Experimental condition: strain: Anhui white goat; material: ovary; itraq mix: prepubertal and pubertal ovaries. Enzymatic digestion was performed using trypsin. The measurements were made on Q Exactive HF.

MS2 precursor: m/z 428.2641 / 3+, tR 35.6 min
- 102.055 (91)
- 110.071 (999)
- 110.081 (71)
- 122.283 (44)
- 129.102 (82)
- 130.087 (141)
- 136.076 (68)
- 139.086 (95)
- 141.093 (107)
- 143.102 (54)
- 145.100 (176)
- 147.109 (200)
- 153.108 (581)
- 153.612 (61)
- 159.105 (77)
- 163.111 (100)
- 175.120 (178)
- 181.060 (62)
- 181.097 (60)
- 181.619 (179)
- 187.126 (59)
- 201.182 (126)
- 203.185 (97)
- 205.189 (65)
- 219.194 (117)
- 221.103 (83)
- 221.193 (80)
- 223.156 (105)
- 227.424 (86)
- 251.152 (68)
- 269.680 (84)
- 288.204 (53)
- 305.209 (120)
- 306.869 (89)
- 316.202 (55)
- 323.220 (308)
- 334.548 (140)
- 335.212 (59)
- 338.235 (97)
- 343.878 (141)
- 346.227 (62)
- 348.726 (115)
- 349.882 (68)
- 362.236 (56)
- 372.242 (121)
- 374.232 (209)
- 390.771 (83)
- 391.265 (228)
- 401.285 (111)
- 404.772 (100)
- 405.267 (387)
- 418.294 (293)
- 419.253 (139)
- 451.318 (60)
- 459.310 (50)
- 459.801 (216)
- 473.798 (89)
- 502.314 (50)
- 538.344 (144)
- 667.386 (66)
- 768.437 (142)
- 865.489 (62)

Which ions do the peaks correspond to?
175.12	y1 +R
288.20	y2 +L
401.29	y3 +L
538.34	y4 +H
269.68	y4²⁺
667.39	y5 +E
768.44	y6 +T
865.49	y7 +P
418.29	b1 +[iTRAQ8plex]-I
102.06	immonium E
110.07	immonium H

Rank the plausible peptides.
[iTRAQ8plex]-IPTEHLLR
How sure: near certain
Not ruled out: -

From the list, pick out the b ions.
b1.

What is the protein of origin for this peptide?
Leucine-zipper-like transcriptional regulator 1 (LZTR1, A0A452DKG7), residues 268 to 275 (shared; other genes: 1).